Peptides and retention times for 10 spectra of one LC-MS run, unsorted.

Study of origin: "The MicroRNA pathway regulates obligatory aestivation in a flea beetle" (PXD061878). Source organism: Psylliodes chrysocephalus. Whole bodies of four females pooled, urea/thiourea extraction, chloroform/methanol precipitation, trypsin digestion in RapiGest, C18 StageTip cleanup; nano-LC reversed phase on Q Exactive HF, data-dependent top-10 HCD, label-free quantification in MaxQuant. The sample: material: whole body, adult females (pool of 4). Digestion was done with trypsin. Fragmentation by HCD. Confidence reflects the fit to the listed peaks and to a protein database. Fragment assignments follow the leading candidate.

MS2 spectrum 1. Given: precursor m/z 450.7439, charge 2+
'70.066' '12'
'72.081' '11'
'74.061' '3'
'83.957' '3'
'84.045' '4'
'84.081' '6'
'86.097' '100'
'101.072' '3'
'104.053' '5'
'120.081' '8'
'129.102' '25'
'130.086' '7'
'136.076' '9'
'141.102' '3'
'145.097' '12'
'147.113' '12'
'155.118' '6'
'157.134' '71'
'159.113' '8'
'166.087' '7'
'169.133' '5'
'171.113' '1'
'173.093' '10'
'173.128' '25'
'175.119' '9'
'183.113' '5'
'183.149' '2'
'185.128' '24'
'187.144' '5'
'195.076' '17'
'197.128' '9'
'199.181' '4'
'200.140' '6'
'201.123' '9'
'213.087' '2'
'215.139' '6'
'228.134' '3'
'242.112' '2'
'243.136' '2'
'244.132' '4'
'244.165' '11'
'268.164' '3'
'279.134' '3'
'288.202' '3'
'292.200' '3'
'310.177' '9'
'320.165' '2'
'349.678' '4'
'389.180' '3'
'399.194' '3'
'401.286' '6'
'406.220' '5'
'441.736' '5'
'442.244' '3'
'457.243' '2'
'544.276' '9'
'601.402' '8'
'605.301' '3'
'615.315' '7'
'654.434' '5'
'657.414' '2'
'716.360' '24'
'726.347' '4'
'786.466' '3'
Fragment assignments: 147.113 y1 +K; 310.177 y2 +Y; 457.243 y3 +F; 544.276 y4 +S; 615.315 y5 +A; 716.360 y6 +T; 185.128 b2 +AL; 129.102 y1-H2O; 130.086 y1-NH3; 349.678 y6-H2O++; 406.220 y7-H2O++; 268.164 b3-H2O; 157.134 a2; 441.736 p-H2O++; 145.097 internal TA-CO; 173.093 internal TA; 187.144 internal LT-CO; 197.128 internal LT-H2O; 215.139 internal LT; 74.061 imm. T; 84.081 imm. K-NH3; 86.097 imm. L/I; 120.081 imm. F; 136.076 imm. Y
Assignment: ALTASFYK (confidence 99%)
RT: 27.7 min

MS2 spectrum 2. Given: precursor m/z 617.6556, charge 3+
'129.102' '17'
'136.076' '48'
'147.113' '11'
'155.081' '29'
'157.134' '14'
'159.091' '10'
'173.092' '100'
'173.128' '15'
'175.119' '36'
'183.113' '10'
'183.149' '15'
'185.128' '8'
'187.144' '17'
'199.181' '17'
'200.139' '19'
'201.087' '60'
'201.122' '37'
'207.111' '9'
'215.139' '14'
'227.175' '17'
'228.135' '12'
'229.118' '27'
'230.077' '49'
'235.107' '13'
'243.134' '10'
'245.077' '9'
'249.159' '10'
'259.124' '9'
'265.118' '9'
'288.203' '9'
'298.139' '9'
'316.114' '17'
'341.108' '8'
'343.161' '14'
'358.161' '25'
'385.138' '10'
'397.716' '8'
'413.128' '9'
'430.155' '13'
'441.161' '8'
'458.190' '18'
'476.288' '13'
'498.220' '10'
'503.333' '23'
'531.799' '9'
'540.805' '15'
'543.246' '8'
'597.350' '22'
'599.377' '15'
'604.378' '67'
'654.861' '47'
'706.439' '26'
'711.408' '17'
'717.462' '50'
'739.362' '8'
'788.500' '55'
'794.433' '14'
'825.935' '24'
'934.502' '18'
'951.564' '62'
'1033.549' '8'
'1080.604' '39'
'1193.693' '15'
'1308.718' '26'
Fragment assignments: 175.119 y1 +R; 503.333 y4 +SIK; 604.378 y5 +T; 717.462 y6 +I; 788.500 y7 +A; 951.564 y8 +Y; 476.288 y8++; 1080.604 y9 +E; 540.805 y9++; 1193.693 y10 +L; 597.350 y10++; 1308.718 y11 +D; 654.861 y11++; 711.408 y12++ +I; 825.935 y14++ +DN; 201.087 b2 +AE; 316.114 b3 +D; 430.155 b4 +N; 543.246 b5 +I; 200.139 y3-NH3++; 531.799 y9-H2O++; 413.128 b4-NH3; 173.092 a2; 157.134 internal AI-CO; 173.128 internal SI-CO; 183.113 internal SI-H2O; 185.128 internal AI; 187.144 internal IT-CO; 201.122 internal SI; 207.111 internal YA-CO; 215.139 internal IT; 228.135 internal NI; 229.118 internal ID; 230.077 internal DN; 235.107 internal YA; 243.134 internal LE; 245.077 internal ED; 343.161 internal DNI; 358.161 internal DLE; 458.190 internal DNID; 136.076 imm. Y
Assignment: AEDNIDLEYAITSIKR (confidence 99%)
RT: 51.9 min

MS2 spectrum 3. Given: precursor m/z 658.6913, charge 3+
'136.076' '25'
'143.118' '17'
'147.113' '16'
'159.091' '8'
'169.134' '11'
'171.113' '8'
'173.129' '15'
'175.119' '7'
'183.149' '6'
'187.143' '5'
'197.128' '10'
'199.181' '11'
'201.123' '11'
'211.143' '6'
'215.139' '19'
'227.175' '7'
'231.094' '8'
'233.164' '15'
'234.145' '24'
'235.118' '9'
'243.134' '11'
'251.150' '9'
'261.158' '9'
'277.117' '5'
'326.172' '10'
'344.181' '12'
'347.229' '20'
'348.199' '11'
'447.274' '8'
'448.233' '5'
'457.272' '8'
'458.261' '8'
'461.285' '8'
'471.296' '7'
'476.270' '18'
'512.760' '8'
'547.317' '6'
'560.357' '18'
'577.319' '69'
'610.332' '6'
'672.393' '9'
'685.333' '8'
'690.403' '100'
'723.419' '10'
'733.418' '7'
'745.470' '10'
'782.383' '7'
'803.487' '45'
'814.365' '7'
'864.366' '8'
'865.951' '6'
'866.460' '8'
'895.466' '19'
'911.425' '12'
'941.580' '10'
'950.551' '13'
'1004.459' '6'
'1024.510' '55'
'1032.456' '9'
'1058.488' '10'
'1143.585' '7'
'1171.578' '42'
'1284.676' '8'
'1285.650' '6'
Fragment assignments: 147.113 y1 +K; 234.145 y2 +S; 347.229 y3 +L; 476.270 y4 +E; 577.319 y5 +T; 690.403 y6 +L; 803.487 y7 +L; 950.551 y8 +F; 211.143 b2 +IP; 348.199 b3 +H; 461.285 b4 +L; 560.357 b5 +V; 723.419 b6 +Y; 895.466 b8 +GD; 448.233 b8++; 1024.510 b9 +E; 512.760 b9++; 1171.578 b10 +F; 1284.676 b11 +L; 458.261 y4-H2O; 672.393 y6-H2O; 183.149 a2; 1143.585 a10; 173.129 internal LS-CO; 187.143 internal LT-CO; 197.128 internal LT-H2O; 199.181 internal LL-CO; 201.123 internal LS; 215.139 internal LT; 227.175 internal LL; 233.164 internal FL-CO; 235.118 internal PH; 243.134 internal EL; 251.150 internal HL; 261.158 internal FL; 277.117 internal EF; 326.172 internal LTE-H2O; 344.181 internal LTE; 447.274 internal PHLV; 610.332 internal PHLVY; 136.076 imm. Y
Assignment: IPHLVYGDEFLLTELSK (confidence 99%)
RT: 69.4 min

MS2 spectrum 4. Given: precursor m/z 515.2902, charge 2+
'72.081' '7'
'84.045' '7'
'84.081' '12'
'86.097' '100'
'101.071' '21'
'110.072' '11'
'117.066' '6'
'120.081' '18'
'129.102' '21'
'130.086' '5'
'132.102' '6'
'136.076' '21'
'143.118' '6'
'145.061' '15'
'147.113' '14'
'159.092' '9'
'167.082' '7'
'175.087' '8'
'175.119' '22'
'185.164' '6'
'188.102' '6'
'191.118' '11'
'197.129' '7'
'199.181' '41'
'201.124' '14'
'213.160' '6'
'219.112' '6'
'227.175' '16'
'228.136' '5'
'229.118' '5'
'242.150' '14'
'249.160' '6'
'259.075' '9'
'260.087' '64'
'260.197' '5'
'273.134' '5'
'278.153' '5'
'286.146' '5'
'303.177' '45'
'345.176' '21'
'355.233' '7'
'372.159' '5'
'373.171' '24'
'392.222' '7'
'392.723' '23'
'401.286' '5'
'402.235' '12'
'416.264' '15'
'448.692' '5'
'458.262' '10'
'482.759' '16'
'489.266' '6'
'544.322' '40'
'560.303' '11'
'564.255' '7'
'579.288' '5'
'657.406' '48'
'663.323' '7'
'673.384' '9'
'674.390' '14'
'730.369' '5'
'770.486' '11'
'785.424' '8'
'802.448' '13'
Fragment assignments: 175.119 y1 +R; 303.177 y2 +Q; 416.264 y3 +L; 544.322 y4 +Q; 657.406 y5 +I; 770.486 y6 +I; 145.061 b2 +SG; 260.087 b3 +D; 373.171 b4 +I; 117.066 a2; 345.176 a4; 199.181 internal II-CO; 201.124 internal DI-CO; 227.175 internal II; 229.118 internal DI; 242.150 internal IQ; 355.233 internal IIQ; 84.045 imm. Q-NH3; 86.097 imm. L/I; 101.071 imm. Q
Assignment: SGDIIQLQR (confidence 99%)
RT: 29.1 min

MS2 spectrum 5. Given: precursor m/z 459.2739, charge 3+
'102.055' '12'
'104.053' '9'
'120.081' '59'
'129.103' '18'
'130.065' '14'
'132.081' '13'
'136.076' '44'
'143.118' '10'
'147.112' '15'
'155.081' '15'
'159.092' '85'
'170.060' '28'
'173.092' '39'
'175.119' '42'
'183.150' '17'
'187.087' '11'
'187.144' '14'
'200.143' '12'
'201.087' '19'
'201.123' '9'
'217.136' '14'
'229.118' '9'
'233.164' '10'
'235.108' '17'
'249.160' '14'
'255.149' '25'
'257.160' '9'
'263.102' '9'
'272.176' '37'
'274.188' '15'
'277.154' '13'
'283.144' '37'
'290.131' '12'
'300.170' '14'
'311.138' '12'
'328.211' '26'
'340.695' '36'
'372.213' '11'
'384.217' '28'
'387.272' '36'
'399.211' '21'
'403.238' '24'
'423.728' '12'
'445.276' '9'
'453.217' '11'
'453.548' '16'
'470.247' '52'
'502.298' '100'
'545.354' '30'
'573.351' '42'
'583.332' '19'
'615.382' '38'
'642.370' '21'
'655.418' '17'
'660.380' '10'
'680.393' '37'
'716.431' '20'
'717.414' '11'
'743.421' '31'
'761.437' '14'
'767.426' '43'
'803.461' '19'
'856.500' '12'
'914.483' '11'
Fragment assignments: 175.119 y1 +R; 274.188 y2 +V; 387.272 y3 +I; 502.298 y4 +D; 615.382 y5 +L; 716.431 y6 +T; 803.461 y7 +S; 573.351 b5; 660.380 b6 +S; 761.437 b7 +T; 257.160 y2-NH3; 120.081 b2-NH3++; 642.370 b6-H2O; 743.421 b7-H2O; 372.213 b7-H2O++; 856.500 b8-H2O; 545.354 a5
Assignment: RVFGISTLDIVR (confidence 99%)
RT: 47.9 min

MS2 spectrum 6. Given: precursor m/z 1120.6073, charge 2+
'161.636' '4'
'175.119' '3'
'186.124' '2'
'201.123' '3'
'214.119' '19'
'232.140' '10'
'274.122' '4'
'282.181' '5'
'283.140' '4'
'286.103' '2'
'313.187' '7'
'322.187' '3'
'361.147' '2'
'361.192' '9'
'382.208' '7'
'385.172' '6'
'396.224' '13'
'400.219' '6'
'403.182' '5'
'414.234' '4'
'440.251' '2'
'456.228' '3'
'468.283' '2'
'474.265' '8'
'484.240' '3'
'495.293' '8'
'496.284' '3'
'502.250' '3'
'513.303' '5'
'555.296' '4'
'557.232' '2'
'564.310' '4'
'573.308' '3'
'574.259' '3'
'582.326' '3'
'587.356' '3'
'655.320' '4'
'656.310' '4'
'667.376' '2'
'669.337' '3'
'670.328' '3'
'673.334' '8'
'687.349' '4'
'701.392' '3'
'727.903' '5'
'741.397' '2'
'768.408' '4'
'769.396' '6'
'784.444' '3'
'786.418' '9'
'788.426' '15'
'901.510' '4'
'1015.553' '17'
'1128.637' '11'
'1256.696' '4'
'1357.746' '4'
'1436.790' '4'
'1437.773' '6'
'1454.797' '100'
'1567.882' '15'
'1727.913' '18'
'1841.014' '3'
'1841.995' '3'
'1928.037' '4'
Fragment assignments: 175.119 y1 +R; 232.140 y2 +G; 474.265 y4 +IE; 587.356 y5 +L; 701.392 y6 +N; 788.426 y7 +S; 901.510 y8 +I; 1015.553 y9 +N; 1128.637 y10 +I; 1256.696 y11 +Q; 1357.746 y12 +T; 1454.797 y13 +P; 727.903 y13++; 1567.882 y14 +L; 784.444 y14++; 1727.913 y15 +C[+57.0215]; 1928.037 y17 +SL; 214.119 b2 +VN; 313.187 b3 +V; 400.219 b4 +S; 513.303 b5 +L; 673.334 b6 +C[+57.0215]; 786.418 b7 +L; 1436.790 y13-H2O; 1437.773 y13-NH3; 382.208 b4-H2O; 495.293 b5-H2O; 655.320 b6-H2O; 656.310 b6-NH3; 768.408 b7-H2O; 769.396 b7-NH3; 186.124 a2; 201.123 internal SL; 274.122 internal LC[+57.0215]; 414.234 internal NVSL; 440.251 internal LPTQ; 667.376 internal PTQINI
Assignment: VNVSLC[+57.0215]LPTQINISNLIEGR (confidence 99%)
RT: 80.7 min

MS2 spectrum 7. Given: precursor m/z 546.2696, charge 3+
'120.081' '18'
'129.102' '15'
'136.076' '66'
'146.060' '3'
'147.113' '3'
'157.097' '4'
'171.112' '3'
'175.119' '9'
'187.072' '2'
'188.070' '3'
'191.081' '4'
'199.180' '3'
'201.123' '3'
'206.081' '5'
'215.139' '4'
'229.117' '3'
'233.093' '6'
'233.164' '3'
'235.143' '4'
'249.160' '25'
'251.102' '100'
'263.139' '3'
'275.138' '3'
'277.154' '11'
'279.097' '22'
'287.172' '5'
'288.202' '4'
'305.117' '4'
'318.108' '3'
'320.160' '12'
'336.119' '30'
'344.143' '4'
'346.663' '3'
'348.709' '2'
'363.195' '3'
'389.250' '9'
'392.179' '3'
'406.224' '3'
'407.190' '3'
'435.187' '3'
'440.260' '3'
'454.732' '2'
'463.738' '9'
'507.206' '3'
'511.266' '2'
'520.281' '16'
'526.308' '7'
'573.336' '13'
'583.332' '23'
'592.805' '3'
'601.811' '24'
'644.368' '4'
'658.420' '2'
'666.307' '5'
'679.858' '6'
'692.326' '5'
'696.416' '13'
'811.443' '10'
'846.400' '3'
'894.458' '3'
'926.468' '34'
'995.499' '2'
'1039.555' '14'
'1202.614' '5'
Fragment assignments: 175.119 y1 +R; 288.202 y2 +L; 389.250 y3 +T; 526.308 y4 +H; 583.332 y5 +G; 696.416 y6 +L; 348.709 y6++; 811.443 y7 +D; 406.224 y7++; 926.468 y8 +D; 463.738 y8++; 1039.555 y9 +L; 520.281 y9++; 1202.614 y10 +Y; 601.811 y10++; 679.858 y12++ +GV; 279.097 b2 +DY; 336.119 b3 +G; 435.187 b4 +V; 454.732 y8-H2O++; 592.805 y10-H2O++; 318.108 b3-H2O; 251.102 a2; 407.190 a4; 129.102 internal GV-CO; 157.097 internal GV; 171.112 internal LG; 201.123 internal LD-CO; 215.139 internal TL; 229.117 internal LD; 235.143 internal VY-CO; 249.160 internal YL-CO; 263.139 internal VY; 277.154 internal YL; 320.160 internal YGV; 344.143 internal LDD; 392.179 internal YLD; 507.206 internal YLDD; 136.076 imm. Y
Assignment: DYGVYLDDLGHTLR (confidence 99%)
RT: 58.6 min

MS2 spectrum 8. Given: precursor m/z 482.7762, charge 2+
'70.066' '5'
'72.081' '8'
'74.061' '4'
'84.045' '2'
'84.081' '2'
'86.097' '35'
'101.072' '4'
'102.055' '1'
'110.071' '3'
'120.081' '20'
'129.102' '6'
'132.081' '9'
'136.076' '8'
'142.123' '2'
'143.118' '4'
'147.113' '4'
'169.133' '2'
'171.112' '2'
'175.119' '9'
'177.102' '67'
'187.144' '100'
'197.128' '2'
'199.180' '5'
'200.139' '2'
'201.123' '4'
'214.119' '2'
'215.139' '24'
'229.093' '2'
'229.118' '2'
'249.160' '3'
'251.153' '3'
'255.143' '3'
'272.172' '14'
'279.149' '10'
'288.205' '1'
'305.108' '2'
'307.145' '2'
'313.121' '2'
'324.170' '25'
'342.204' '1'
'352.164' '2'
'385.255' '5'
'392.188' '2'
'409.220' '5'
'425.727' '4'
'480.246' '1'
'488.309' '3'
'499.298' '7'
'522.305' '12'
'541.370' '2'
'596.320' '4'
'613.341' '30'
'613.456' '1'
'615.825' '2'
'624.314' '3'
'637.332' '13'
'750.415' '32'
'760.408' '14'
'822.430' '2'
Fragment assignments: 175.119 y1 +R; 409.220 y3 +YA; 522.305 y4 +L; 637.332 y5 +D; 750.415 y6 +L; 215.139 b2 +TI; 197.128 b2-H2O; 74.061 a1; 187.144 a2; 201.123 internal LD-CO; 229.118 internal LD; 342.204 internal ILD; 86.097 imm. L/I; 136.076 imm. Y
Assignment: TILDLYAR (confidence 99%)
RT: 45.1 min

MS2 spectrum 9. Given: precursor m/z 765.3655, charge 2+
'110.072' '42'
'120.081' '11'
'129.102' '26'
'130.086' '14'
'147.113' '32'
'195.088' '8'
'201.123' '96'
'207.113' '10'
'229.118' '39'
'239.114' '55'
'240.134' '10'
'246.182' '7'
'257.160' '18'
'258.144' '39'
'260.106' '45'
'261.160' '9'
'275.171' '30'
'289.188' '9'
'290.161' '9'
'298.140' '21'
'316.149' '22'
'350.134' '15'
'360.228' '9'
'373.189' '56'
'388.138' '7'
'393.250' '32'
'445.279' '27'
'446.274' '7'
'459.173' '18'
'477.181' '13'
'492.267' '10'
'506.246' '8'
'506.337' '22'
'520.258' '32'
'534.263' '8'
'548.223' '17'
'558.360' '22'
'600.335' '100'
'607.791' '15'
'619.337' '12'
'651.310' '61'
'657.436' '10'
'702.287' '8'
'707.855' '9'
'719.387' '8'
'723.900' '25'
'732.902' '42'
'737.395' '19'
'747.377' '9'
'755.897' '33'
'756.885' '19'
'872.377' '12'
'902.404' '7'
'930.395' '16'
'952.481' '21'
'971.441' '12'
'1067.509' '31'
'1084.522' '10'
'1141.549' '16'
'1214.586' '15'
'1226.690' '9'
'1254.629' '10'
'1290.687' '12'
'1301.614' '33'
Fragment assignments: 147.113 y1 +K; 600.335 y6; 737.395 y7 +H; 952.481 y9 +SQ; 1067.509 y10 +D; 534.263 y10++; 1214.586 y11 +F; 607.791 y11++; 1301.614 y12 +S; 651.310 y12++; 707.855 y13++ +I; 229.118 b2 +DI; 316.149 b3 +S; 930.395 b8; 129.102 y1-H2O; 130.086 y1-NH3; 258.144 y2-H2O; 719.387 y7-H2O; 298.140 b3-H2O; 201.123 a2; 902.404 a8; 350.134 internal SFD; 110.072 imm. H; 120.081 imm. F
Assignment: DISFDSQHPGGLEK (confidence 99%)
RT: 29.1 min

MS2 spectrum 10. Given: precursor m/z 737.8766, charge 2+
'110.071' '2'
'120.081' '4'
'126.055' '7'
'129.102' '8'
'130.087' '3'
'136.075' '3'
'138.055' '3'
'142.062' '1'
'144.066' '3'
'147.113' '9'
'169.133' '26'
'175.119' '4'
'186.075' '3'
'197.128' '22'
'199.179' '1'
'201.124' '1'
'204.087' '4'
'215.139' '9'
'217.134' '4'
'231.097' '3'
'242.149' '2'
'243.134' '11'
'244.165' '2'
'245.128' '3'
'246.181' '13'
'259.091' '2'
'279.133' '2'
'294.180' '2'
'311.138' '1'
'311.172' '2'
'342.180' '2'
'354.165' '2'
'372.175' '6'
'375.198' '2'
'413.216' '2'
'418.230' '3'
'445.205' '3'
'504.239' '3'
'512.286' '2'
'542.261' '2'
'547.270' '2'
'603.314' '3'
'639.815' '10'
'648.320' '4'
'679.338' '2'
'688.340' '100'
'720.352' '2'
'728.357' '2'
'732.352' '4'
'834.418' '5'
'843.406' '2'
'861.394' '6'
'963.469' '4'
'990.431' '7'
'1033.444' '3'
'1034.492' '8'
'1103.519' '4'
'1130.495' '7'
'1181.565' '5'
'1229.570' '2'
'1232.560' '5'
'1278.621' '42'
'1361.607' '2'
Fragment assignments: 147.113 y1 +K; 246.181 y2 +V; 418.230 y4 +GD; 547.270 y5 +E; 648.320 y6 +T; 834.418 y8 +SV; 963.469 y9 +E; 1034.492 y10 +A; 1181.565 y11 +F; 1278.621 y12 +P; 639.815 y12++; 688.340 y13++ +P; 197.128 b2 +VP; 294.180 b3 +P; 512.286 b5 +FA; 728.357 b7 +ES; 1229.570 b12; 129.102 y1-H2O; 130.087 y1-NH3; 679.338 y13-H2O++; 169.133 a2; 201.124 internal VT; 217.134 internal PF-CO; 231.097 internal TE; 245.128 internal PF; 342.180 internal PPF; 413.216 internal PPFA; 445.205 internal PFAE; 542.261 internal PPFAE; 120.081 imm. F
Assignment: VPPFAESVTEGDVK (confidence 99%)
RT: 39.3 min